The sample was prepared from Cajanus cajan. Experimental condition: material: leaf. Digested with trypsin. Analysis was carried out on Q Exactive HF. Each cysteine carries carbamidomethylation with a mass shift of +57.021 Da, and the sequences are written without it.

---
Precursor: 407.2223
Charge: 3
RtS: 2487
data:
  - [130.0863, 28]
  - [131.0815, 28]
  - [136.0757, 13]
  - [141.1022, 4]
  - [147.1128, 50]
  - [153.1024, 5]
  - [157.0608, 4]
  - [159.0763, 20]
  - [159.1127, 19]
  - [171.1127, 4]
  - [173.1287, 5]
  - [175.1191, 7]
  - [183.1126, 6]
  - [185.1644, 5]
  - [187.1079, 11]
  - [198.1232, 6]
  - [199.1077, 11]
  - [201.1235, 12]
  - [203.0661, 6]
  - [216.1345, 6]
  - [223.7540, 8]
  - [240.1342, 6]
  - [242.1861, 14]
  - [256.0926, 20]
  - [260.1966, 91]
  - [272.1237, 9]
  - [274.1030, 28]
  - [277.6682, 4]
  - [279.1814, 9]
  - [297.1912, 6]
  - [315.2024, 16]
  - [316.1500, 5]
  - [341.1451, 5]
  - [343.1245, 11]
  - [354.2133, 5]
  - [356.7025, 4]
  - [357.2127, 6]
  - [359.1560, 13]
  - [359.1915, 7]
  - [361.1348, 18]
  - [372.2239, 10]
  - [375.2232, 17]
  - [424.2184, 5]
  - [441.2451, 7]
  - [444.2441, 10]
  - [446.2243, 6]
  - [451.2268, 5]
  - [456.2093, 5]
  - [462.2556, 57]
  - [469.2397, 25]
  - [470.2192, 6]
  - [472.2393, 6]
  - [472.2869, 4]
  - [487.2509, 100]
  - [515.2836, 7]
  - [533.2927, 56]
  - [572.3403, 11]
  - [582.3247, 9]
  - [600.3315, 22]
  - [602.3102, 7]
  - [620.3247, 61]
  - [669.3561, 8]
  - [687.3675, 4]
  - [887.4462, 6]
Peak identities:
147.1128: y1+
260.1966: y2+
375.2232: y3+
462.2556: y4+
533.2927: y5+
620.3247: y6+
216.1345: b2+
315.2024: b3+
372.2239: b4+
487.2509: b5+
600.3315: b6+
687.3675: b7+
130.0863: y1-NH3+
242.1861: y2-H2O+
357.2127: y3-H2O+
444.2441: y4-H2O+
515.2836: y5-H2O+
602.3102: y6-H2O+
887.4462: y9-H2O+
198.1232: b2-H2O+
199.1077: b2-NH3+
297.1912: b3-H2O+
354.2133: b4-H2O+
469.2397: b5-H2O+
470.2192: b5-NH3+
582.3247: b6-H2O+
669.3561: b7-H2O+
572.3403: a6+
131.0815: int(SA-CO)
159.0763: int(SA)
159.1127: int(SV-CO)
173.1287: int(LS-CO)
183.1126: int(LS-H2O)
187.1079: int(SV)
201.1235: int(LS)
203.0661: int(SD)
256.0926: int(ASD-H2O)
272.1237: int(VGD)
274.1030: int(ASD)
316.1500: int(DLS)
359.1560: int(SVGD)
359.1915: int(LSAS)
361.1348: int(SASD)
Match: KSVGDLSASDLK
Assignment confidence: confident, 99%
Mods: none; Molecular formula: C51H90N14O20; Precursor error: -0.4 ppm; Intensity explained: 87%; Cleavages seen: 10 of 11; Protein match: Phosphoglycerate kinase (KK1_046179, A0A151QRT5); Position in protein: 83-94; Precursor neutral mass: 1218.645 Da; Stretches of unproven order: K1-S2